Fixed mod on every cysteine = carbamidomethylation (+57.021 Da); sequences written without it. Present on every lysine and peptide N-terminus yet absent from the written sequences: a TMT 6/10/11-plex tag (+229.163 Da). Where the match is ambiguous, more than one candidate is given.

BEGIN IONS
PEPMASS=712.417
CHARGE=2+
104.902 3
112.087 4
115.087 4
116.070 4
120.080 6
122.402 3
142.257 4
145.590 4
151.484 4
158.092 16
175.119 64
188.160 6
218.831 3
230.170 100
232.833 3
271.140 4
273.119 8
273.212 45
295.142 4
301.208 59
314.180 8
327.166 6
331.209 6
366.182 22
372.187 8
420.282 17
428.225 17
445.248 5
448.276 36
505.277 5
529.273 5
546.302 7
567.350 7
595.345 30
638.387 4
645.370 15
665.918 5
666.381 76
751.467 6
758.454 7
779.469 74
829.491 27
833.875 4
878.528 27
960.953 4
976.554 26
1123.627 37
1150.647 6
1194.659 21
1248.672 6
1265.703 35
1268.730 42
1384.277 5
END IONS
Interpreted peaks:
112.087	immonium R-NH3
120.080	immonium F
158.092	y1-NH3
175.119	y1
230.170	intact tag
271.140	internal-NGV
273.119	internal-TNG
273.212	a1
295.142	internal-FF
301.208	b1
314.180	y3-NH3
331.209	y3
366.182	internal-FFA
372.187	internal-VTNG
420.282	a2
428.225	y4-NH3
445.248	y4
448.276	b2
529.273	y5-NH3
546.302	y5
567.350	a3
595.345	b3
638.387	a4
645.370	y6
666.381	b4
751.467	a5
758.454	y7
779.469	b5
829.491	y8
878.528	b6
976.554	y9
1123.627	y10
1150.647	b9
Best candidate: AFFALVTNGVR (confidence 99%)
Modifications: only the fixed ones; Calculated mass: 1422.8186 Da; Backbone bonds with an ion: 10 of 10; From protein: 5'-AMP-activated protein kinase subunit gamma-1 (PRKAG1, P54619); Taxon: Homo sapiens; Order not fixed by the main ion series: none

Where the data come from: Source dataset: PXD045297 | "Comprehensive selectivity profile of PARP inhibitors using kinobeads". The biological material was derived from Homo sapiens. Conditions of this sample: material: lysate mix of HEK293, K-562, HepG2 cells and placenta; method: kinobeads pull-down, TMT labelled. Enzyme: trypsin.